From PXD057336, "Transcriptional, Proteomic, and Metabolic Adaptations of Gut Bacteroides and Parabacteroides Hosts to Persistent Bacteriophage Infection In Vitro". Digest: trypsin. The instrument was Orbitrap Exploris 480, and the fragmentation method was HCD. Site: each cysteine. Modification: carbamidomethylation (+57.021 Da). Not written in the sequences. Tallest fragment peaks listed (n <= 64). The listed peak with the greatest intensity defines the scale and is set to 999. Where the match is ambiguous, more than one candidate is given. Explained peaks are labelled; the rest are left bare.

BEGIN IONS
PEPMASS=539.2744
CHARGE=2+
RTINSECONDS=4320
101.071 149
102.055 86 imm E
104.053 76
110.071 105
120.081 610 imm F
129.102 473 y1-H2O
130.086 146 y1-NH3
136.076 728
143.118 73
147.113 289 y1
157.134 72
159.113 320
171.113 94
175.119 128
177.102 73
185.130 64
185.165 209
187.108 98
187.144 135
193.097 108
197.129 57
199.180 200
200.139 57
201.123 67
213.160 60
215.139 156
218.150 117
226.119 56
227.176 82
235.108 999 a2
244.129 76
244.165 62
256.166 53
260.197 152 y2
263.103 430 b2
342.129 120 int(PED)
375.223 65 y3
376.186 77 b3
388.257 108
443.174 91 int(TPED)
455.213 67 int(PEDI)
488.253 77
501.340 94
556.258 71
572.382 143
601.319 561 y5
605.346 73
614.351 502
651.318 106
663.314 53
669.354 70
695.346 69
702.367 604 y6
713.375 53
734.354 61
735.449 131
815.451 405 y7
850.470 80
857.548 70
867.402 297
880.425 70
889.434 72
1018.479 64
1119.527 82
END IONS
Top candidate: DFITPEDIK
Match probability: 0.99
Modifications: none
Calculated mass: 1076.5390 Da
Intensity explained: 47%
Backbone bonds with an ion: 6 of 8
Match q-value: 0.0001